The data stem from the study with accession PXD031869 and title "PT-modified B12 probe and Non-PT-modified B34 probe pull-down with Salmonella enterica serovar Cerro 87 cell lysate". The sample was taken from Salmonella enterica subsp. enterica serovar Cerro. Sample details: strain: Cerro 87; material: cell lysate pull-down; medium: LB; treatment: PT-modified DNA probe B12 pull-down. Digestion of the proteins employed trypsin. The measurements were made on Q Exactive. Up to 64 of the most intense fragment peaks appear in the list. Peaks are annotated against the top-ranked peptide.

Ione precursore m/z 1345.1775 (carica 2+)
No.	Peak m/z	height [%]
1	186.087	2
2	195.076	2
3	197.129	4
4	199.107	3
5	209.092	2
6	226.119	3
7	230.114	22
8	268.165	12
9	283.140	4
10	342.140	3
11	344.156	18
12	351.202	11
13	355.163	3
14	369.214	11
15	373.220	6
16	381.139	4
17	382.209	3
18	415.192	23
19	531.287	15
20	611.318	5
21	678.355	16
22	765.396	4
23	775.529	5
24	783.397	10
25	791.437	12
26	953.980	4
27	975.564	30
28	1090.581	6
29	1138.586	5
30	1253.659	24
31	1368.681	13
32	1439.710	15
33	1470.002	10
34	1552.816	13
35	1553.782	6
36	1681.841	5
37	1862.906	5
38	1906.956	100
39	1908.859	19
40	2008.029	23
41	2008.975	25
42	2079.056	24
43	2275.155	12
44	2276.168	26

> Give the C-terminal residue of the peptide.
Arginine, written R.

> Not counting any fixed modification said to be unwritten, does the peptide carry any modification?
Modifications to report: none.

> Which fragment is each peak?
373.220	y3
531.287	y5
678.355	y6
791.437	y7
975.564	y9
1090.581	y10
1253.659	y11
1368.681	y12
1439.710	y13
1552.816	y14
1681.841	y15
1906.956	y17
953.980	y17^2+
2008.029	y18
2079.056	y19
2275.155	y21
230.114	b2
344.156	b3
415.192	b4
611.318	b6
783.397	b8
765.396	b8-H2O
186.087	int(NA)
197.129	int(PV)
199.107	int(TP)
226.119	int(PQ)
268.165	int(APV)
283.140	int(NAP)
355.163	int(PQE)
369.214	int(PVAT)
382.209	int(NAPV)
2276.168	y21 isotope

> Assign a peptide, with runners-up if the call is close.
TQNAPVATPQELADYDAIIFGTPTR
ID confidence: 99%